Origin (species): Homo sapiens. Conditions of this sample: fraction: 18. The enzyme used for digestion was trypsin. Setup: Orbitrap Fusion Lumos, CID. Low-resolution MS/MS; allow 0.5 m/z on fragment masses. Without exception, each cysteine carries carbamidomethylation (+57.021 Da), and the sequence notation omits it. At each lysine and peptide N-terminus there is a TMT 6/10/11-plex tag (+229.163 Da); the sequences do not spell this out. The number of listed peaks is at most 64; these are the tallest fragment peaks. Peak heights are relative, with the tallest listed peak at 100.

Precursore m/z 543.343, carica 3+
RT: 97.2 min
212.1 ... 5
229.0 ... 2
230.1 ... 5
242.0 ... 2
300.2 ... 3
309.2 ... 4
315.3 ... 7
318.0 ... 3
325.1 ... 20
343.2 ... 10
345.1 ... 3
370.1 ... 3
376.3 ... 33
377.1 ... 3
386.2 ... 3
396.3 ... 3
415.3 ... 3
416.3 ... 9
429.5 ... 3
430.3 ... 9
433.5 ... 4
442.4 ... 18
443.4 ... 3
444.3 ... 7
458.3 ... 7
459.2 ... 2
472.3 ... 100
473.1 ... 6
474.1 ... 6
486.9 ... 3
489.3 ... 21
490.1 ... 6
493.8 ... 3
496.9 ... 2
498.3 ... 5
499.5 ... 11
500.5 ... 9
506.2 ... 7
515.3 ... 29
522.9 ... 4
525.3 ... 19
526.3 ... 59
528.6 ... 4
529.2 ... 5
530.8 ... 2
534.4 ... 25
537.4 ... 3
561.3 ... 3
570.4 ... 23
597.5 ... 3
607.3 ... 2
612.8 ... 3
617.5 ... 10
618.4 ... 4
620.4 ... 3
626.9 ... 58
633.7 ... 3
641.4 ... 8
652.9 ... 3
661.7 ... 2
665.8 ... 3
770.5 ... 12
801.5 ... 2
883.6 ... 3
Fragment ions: {"a(1)": 315.3, "b(1)": 343.2, "y(1)": 376.3, "y(1) isotope": 377.1, "y(5)++": 430.3, "b(6)++": 442.4, "y(2)-NH3": 472.3, "y(2)": 489.3, "b(8)++ or y(8)-H2O++": 570.4, "y(3)": 617.5, "y(3) isotope": 618.4, "b(9)++": 626.9, "b(4)": 641.4, "b(5)": 770.5, "b(6)": 883.6}
First choice: IQGLELQQIK
Est. probability: 0.99
Formula: C68[13C]8H132N16[15N]2O20
Monoisotopic mass: 1627.0074 Da
Bonds covered: 7 of 9
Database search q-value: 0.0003
Protein match: PX domain-containing protein kinase-like protein (PXK, Q7Z7A4)